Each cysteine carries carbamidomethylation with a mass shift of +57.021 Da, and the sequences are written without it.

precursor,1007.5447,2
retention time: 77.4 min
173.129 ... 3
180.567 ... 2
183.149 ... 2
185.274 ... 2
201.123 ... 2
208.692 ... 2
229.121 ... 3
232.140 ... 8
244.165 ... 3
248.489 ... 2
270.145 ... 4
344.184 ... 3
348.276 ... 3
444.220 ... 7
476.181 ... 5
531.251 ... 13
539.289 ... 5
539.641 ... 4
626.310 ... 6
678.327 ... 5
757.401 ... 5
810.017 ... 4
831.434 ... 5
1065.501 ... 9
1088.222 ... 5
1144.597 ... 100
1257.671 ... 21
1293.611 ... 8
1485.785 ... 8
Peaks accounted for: y10 1144.597, y11 +L 1257.671, y13 +DI 1485.785, b2 +IS 201.123, b7 757.401, b3-18 270.145, b6-18 626.310, a2 173.129
Peptide: ISSIQDILPSLELSNQTR, 0.60
Measured neutral mass: 2013.075 Da

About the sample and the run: The biological source of the sample is Candida albicans. The study develops mass spectrometry and bioinformatics pipelines to detect low-level amino acid misincorporation across the Candida albicans proteome. It compares a wild-type strain with an engineered strain that misincorporates leucine at high levels at CUG codons. Each lysate was split into 8 gel fractions, and the fractions were reinjected using exclusion lists. Experimental condition: strain: T0; genotype: wild type; material: cells; medium: YPD; time: exponential phase (OD 1.0-1.5). Digestion of the proteins employed trypsin. MS instrument: Q Exactive.